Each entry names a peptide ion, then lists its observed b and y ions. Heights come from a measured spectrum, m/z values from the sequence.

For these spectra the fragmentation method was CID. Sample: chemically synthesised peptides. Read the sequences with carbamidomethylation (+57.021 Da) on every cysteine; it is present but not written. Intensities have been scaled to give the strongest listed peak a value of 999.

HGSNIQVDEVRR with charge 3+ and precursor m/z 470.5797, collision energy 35
1. [175.119, 80] <y(1)+>
2. [195.088, 100] <b(2)+>
3. [215.648, 100] <y(3)++>
4. [255.127, 20] <b(5)++>
5. [280.169, 270] <y(4)++>
6. [337.683, 30] <y(5)++>
7. [387.217, 20] <y(6)++>
8. [396.163, 80] <b(4)+>
9. [430.288, 20] <y(3)+>
10. [451.246, 30] <y(7)++>
11. [507.788, 30] <y(8)++>
12. [509.247, 70] <b(5)+>
13. [559.331, 70] <y(4)+>
14. [564.810, 90] <y(9)++>
15. [608.326, 430] <y(10)++>
16. [618.310, 170] <b(11)++>
17. [637.305, 999] <b(6)+>
18. [674.358, 40] <y(5)+>
19. [736.374, 10] <b(7)+>
20. [773.426, 20] <y(6)+>
21. [851.401, 90] <b(8)+>
22. [980.443, 20] <b(9)+>

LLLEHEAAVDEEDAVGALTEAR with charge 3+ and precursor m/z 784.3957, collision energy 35
1. [246.156, 40] <y(2)+>
2. [340.259, 20] <b(3)+>
3. [375.199, 190] <y(3)+>
4. [439.243, 30] <b(8)++>
5. [444.251, 30] <y(9)++>
6. [469.302, 20] <b(4)+>
7. [476.246, 300] <y(4)+>
8. [488.777, 40] <b(9)++>
9. [501.764, 30] <y(10)++>
10. [546.290, 20] <b(10)++>
11. [566.286, 20] <y(11)++>
12. [589.330, 310] <y(5)+>
13. [606.361, 80] <b(5)+>
14. [610.812, 20] <b(11)++>
15. [630.807, 30] <y(12)++>
16. [660.367, 200] <y(6)+>
17. [675.333, 120] <b(12)++>
18. [688.320, 30] <y(13)++>
19. [717.389, 999] <y(7)+>
20. [732.846, 250] <b(13)++>
21. [735.404, 60] <b(6)+>
22. [737.855, 40] <y(14)++>
23. [768.365, 639] <b(14)++>
24. [773.373, 90] <y(15)++>
25. [806.441, 40] <b(7)+>
26. [808.892, 60] <y(16)++>
27. [816.457, 240] <y(8)+>
28. [817.899, 500] <b(15)++>
29. [846.410, 200] <b(16)++>
30. [873.413, 20] <y(17)++>
31. [877.478, 80] <b(8)+>
32. [881.928, 270] <b(17)++>
33. [887.495, 60] <y(9)+>
34. [938.470, 240] <b(18)++>
35. [941.943, 40] <y(18)++>
36. [976.546, 130] <b(9)+>
37. [988.994, 440] <b(19)++>
38. [1002.521, 70] <y(10)+>
39. [1006.464, 60] <y(19)++>
40. [1053.516, 200] <b(20)++>
41. [1063.006, 60] <y(20)++>
42. [1089.034, 90] <b(21)++>
43. [1091.573, 40] <b(10)+>
44. [1119.548, 20] <y(21)++>
45. [1131.564, 30] <y(11)+>
46. [1220.616, 20] <b(11)+>
47. [1260.607, 20] <y(12)+>
48. [1349.658, 30] <b(12)+>
49. [1535.722, 30] <b(14)+>

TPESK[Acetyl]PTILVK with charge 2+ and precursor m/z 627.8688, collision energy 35
1. [199.108, 60] <b(2)+>
2. [246.181, 50] <y(2)+>
3. [328.150, 80] <b(3)+>
4. [359.265, 140] <y(3)+>
5. [415.182, 50] <b(4)+>
6. [420.781, 20] <y(7)++>
7. [448.740, 10] <b(8)++>
8. [464.297, 10] <y(8)++>
9. [472.349, 30] <y(4)+>
10. [505.282, 40] <b(9)++>
11. [528.819, 40] <y(9)++>
12. [573.397, 30] <y(5)+>
13. [577.345, 859] <y(10)++>
14. [585.288, 180] <b(5)+>
15. [670.450, 999] <y(6)+>
16. [783.388, 20] <b(7)+>
17. [840.555, 180] <y(7)+>
18. [896.472, 100] <b(8)+>
19. [927.587, 430] <y(8)+>
20. [1009.556, 80] <b(9)+>
21. [1056.630, 230] <y(9)+>
22. [1108.625, 90] <b(10)+>

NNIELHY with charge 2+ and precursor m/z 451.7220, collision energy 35
1. [182.081, 257] <y(1)+>
2. [229.093, 607] <b(2)+>
3. [319.140, 149] <y(2)+>
4. [337.679, 40] <y(5)++>
5. [342.177, 540] <b(3)+>
6. [361.185, 67] <b(6)++>
7. [394.701, 122] <y(6)++>
8. [432.224, 297] <y(3)+>
9. [471.220, 67] <b(4)+>
10. [561.267, 945] <y(4)+>
11. [584.304, 27] <b(5)+>
12. [674.351, 999] <y(5)+>
13. [721.363, 175] <b(6)+>
14. [788.394, 40] <y(6)+>

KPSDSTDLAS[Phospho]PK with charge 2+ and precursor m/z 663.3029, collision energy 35
1. [226.155, 410] <b(2)+>
2. [244.166, 260] <y(2)+>
3. [313.187, 120] <b(3)+>
4. [355.660, 30] <y(6)++>
5. [366.164, 10] <b(7)++>
6. [406.184, 20] <y(7)++>
7. [411.164, 150] <y(3)+>
8. [422.706, 30] <b(8)++>
9. [428.214, 230] <b(4)+>
10. [449.700, 20] <y(8)++>
11. [482.201, 70] <y(4)+>
12. [507.213, 10] <y(9)++>
13. [515.246, 90] <b(5)+>
14. [541.724, 210] <b(10)++>
15. [550.729, 699] <y(10)++>
16. [590.250, 80] <b(11)++>
17. [595.285, 330] <y(5)+>
18. [599.255, 999] <y(11)++>
19. [616.294, 180] <b(6)+>
20. [710.312, 60] <y(6)+>
21. [731.321, 340] <b(7)+>
22. [811.360, 60] <y(7)+>
23. [844.405, 130] <b(8)+>
24. [898.392, 340] <y(8)+>
25. [915.442, 280] <b(9)+>
26. [1013.419, 160] <y(9)+>
27. [1082.440, 140] <b(10)+>
28. [1100.451, 669] <y(10)+>
29. [1179.493, 50] <b(11)+>
30. [1197.504, 440] <y(11)+>

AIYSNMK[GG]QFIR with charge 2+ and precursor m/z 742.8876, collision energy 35
1. [288.203, 70] <y(2)+>
2. [348.192, 40] <b(3)+>
3. [435.271, 200] <y(3)+>
4. [468.758, 40] <y(6)++>
5. [525.779, 70] <y(7)++>
6. [549.267, 30] <b(5)+>
7. [563.330, 330] <y(4)+>
8. [569.295, 180] <y(8)++>
9. [599.290, 10] <b(9)++>
10. [650.827, 999] <y(9)++>
11. [655.832, 30] <b(10)++>
12. [680.307, 90] <b(6)+>
13. [707.369, 50] <y(10)++>
14. [805.468, 280] <y(5)+>
15. [922.445, 120] <b(7)+>
16. [936.508, 160] <y(6)+>
17. [1050.504, 240] <b(8)+>
18. [1137.583, 230] <y(8)+>
19. [1197.572, 50] <b(9)+>
20. [1300.647, 80] <y(9)+>
21. [1310.656, 160] <b(10)+>

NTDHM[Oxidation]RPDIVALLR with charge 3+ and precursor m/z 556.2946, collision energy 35
1. [216.098, 125] <b(2)+>
2. [386.164, 125] <b(6)++>
3. [401.287, 42] <y(3)+>
4. [468.184, 83] <b(4)+>
5. [472.324, 166] <y(4)+>
6. [492.204, 583] <b(8)++>
7. [526.832, 208] <y(9)++>
8. [548.746, 83] <b(9)++>
9. [571.393, 125] <y(5)+>
10. [598.280, 83] <b(10)++>
11. [600.350, 500] <y(10)++>
12. [633.798, 83] <b(11)++>
13. [668.880, 874] <y(11)++>
14. [684.477, 541] <y(6)+>
15. [690.340, 125] <b(12)++>
16. [726.393, 999] <y(12)++>
17. [746.882, 83] <b(13)++>
18. [776.917, 83] <y(13)++>
19. [896.556, 125] <y(8)+>

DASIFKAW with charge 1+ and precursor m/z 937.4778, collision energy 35
1. [276.134, 30] <y(2)+>
2. [387.187, 30] <b(4)+>
3. [404.229, 110] <y(3)+>
4. [534.256, 160] <b(5)+>
5. [551.298, 110] <y(4)+>
6. [662.351, 130] <b(6)+>
7. [664.382, 20] <y(5)+>
8. [733.388, 999] <b(7)+>
9. [751.414, 90] <y(6)+>
10. [822.451, 110] <y(7)+>

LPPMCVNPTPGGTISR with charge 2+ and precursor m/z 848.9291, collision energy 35
1. [308.197, 10] <b(3)+>
2. [375.235, 30] <y(3)+>
3. [439.237, 30] <b(4)+>
4. [476.283, 20] <y(4)+>
5. [590.326, 20] <y(6)+>
6. [599.268, 40] <b(5)+>
7. [687.378, 280] <y(7)+>
8. [698.336, 140] <b(6)+>
9. [743.861, 280] <y(14)++>
10. [788.426, 30] <y(8)+>
11. [792.387, 999] <y(15)++>
12. [812.379, 230] <b(7)+>
13. [885.479, 470] <y(9)+>
14. [909.432, 20] <b(8)+>
15. [999.522, 300] <y(10)+>
16. [1010.480, 120] <b(9)+>
17. [1098.590, 90] <y(11)+>
18. [1258.621, 80] <y(12)+>
19. [1389.661, 20] <y(13)+>
20. [1435.707, 20] <b(14)+>
21. [1486.714, 300] <y(14)+>

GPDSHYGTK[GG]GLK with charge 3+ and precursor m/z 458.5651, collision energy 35
1. [147.113, 10] <y(1)+>
2. [155.081, 40] <b(2)+>
3. [260.197, 10] <y(2)+>
4. [270.108, 30] <b(3)+>
5. [317.218, 40] <y(3)+>
6. [329.135, 10] <b(6)++>
7. [357.646, 10] <b(7)++>
8. [440.748, 80] <y(7)++>
9. [494.199, 40] <b(5)+>
10. [509.277, 70] <y(8)++>
11. [529.239, 20] <b(9)++>
12. [552.793, 110] <y(9)++>
13. [557.749, 30] <b(10)++>
14. [559.356, 30] <y(4)+>
15. [610.307, 999] <y(10)++>
16. [614.291, 70] <b(11)++>
17. [658.833, 30] <y(11)++>
18. [660.404, 20] <y(5)+>
19. [717.425, 40] <y(6)+>
20. [880.489, 20] <y(7)+>